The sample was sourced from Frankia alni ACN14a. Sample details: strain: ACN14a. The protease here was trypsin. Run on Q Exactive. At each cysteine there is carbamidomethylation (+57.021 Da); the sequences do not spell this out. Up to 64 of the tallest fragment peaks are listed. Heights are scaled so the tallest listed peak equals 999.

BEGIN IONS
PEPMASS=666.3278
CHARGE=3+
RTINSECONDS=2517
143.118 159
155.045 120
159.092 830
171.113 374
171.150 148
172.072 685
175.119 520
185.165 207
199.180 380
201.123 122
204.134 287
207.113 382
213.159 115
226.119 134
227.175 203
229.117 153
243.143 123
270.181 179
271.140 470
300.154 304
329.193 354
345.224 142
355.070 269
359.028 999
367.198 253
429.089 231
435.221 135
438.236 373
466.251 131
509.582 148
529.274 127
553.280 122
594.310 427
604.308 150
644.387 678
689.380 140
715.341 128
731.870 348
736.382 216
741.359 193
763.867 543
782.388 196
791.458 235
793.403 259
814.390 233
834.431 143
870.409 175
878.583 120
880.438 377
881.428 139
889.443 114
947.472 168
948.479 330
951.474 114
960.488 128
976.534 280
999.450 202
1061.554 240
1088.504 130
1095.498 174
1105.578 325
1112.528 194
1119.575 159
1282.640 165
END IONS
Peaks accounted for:
172.072  b2
763.867  y14++
175.119  y1
271.140  b3
731.870  y14-CH4SO++
814.390  y15++
999.450  y9
782.388  y15-CH4SO++
1112.528  y10
741.359  y7
870.409  y8
1095.498  y10-NH3
1282.640  y12
604.308  y6
345.224  y3
715.341  b7
529.274  y5-H2O
243.143  a3
155.045  b2-NH3
Candidate: GNVVTPM[+15.9949]GLLEEHGSDAVR 99%
Mods: oxidation on M7
Error: -3.4 ppm
Bond coverage: 12 of 18
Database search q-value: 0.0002
From protein: Valine--tRNA ligase (valS, Q0RP11)
Position in protein: 601-619
Precursor neutral mass: 1995.962 Da
Order not shown by the fragments: G1-N2, P6-M7, G8-L9, G14-D16, A17-V18